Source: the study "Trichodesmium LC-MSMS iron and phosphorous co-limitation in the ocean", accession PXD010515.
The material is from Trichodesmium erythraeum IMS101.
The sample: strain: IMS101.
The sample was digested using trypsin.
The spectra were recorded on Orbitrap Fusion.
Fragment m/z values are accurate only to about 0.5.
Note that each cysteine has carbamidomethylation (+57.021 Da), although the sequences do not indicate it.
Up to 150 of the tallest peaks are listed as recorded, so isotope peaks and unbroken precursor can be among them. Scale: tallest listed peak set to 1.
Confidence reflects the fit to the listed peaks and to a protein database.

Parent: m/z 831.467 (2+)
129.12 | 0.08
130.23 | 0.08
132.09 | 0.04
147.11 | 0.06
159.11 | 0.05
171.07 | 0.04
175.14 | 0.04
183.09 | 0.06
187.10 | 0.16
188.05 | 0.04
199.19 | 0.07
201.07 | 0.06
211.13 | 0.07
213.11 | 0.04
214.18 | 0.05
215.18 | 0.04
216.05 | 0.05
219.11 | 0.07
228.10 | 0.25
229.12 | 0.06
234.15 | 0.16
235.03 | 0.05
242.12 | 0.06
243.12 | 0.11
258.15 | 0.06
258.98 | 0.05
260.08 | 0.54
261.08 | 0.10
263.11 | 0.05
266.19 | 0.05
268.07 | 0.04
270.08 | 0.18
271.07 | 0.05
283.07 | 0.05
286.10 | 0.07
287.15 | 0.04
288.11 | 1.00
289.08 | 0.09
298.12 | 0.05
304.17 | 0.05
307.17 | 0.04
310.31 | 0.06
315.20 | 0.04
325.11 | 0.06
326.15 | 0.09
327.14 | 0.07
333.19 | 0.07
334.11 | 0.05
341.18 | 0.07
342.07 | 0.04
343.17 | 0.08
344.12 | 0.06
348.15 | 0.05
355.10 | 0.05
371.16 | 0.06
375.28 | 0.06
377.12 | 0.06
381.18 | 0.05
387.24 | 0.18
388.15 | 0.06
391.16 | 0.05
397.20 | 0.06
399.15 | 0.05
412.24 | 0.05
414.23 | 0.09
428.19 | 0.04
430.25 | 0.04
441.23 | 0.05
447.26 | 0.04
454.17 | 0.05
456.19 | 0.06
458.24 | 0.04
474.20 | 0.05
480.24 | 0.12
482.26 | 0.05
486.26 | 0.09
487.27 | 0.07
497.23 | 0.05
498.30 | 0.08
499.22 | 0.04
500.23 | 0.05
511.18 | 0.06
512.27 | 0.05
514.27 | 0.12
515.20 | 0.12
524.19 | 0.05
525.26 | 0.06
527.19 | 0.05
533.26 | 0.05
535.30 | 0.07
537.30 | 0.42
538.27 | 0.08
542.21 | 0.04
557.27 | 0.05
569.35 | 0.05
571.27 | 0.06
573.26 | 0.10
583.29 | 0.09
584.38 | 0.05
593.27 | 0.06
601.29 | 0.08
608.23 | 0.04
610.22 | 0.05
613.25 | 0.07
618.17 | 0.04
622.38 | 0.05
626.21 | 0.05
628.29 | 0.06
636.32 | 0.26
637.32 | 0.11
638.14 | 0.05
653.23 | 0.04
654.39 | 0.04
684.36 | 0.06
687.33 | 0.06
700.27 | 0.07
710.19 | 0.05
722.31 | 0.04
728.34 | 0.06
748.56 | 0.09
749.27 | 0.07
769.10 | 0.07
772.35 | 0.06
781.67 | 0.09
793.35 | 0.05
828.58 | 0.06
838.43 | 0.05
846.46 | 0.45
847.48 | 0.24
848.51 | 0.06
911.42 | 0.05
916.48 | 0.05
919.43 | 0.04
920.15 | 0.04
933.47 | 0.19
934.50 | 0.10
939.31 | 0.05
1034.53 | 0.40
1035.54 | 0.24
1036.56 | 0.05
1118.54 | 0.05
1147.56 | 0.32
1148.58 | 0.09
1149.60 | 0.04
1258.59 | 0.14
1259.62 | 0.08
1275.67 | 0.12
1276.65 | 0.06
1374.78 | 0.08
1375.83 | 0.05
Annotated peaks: 147.11: y1 +K, 234.15: y2 +S, 333.19: y3 +V, 480.24: y4 +F, 537.30: y5 +G, 636.32: y6 +V, 846.46: y8 +PI, 933.47: y9 +S, 1034.53: y10 +T, 1147.56: y11 +I, 1275.67: y12 +Q, 1374.78: y13 +V, 288.11: b2 +TW, 387.24: b3 +V, 515.20: b4 +Q, 628.29: b5 +I, 129.12: y1-18, 216.05: y2-18, 315.20: y3-18, 916.48: y9-17, 1258.59: y12-17, 270.08: b2-18, 497.23: b4-18, 610.22: b5-18, 260.08: a2, 159.11: imm. W, 388.15: b3 13C, 538.27: y5 13C, 637.32: y6 13C, 847.48: y8 13C, 934.50: y9 13C, 1035.54: y10 13C, 1148.58: y11 13C, 1259.62: y12-17 13C, 1276.65: y12 13C, 1375.83: y13 13C
Hits:
* TWVQITSPIVGFVSK | very high, 99%
Mods: none | Calculated mass: 1660.9188 Da | Cleavages seen: 12 of 14 | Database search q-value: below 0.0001 | Protein match: Uncharacterized protein (Tery_3483, Q10YV1) | Protein positions: 107-121 | Species: Trichodesmium erythraeum | Measured neutral mass: 1660.919 Da